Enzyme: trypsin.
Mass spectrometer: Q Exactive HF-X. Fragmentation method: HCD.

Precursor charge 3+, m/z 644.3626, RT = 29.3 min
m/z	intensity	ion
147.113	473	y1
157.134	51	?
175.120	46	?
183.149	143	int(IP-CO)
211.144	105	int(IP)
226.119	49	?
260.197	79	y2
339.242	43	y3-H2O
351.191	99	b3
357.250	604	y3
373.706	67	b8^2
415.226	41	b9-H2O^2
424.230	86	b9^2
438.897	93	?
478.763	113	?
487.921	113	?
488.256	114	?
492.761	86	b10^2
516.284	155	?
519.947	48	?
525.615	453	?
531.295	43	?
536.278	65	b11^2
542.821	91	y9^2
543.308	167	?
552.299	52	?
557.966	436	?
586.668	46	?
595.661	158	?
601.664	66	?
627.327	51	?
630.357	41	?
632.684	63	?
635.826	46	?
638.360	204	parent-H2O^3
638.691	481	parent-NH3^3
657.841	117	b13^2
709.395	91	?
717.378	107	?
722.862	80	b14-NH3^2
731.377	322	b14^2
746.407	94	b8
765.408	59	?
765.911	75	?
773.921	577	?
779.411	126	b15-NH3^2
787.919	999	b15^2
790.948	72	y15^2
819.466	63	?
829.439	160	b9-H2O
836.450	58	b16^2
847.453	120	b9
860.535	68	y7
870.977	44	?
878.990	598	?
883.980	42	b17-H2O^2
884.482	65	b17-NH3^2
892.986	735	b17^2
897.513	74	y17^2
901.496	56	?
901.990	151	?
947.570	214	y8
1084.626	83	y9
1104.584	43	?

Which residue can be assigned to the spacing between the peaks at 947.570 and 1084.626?
The separation is 137.056, consistent with histidine (H) at residue mass 137.059.

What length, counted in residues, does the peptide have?
The peptide is 18 residues long.

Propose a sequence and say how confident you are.
HGRPGIGATHSSRFIPLK
P(correct): 99%

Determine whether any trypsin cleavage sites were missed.
1 missed, following R13.

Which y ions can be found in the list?
y1, y2, y3, y7, y8, y9, y15 and y17.

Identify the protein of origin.
Small ribosomal subunit protein uS19 (Rps15, P62843), residues 128 to 145.